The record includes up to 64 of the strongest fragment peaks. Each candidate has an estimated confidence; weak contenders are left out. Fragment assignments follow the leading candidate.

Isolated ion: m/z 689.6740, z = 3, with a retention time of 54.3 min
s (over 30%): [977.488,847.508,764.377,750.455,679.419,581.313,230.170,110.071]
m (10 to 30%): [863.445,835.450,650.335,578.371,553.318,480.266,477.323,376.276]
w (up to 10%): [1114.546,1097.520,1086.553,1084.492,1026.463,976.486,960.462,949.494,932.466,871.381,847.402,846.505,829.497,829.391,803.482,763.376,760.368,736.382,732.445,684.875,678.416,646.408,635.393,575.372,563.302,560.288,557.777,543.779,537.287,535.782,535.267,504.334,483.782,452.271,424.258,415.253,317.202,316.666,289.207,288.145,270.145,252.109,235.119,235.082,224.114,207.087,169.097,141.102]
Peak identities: [(376.276, "y1"), (504.334, "y2"), (575.372, "y3"), (646.408, "y4"), (760.368, "b5"), (847.402, "b6"), (829.391, "b6-H2O"), (317.202, "a1"), (230.170, "whole tag")]
Top hit: (tmt)-N(deam)TDQASM(ox)PDNTAAQK(tmt)
Estimated confidence: more likely than not
Other candidates: (tmt)-NTDQ(deam)ASM(ox)PDNTAAQK(tmt), less likely
Observed mass: 2066.000 Da

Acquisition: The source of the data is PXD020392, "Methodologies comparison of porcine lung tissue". Sample origin: Sus scrofa domesticus. Digestion enzyme: trypsin. Fragmentation by HCD; spectra measured on Orbitrap Fusion Lumos.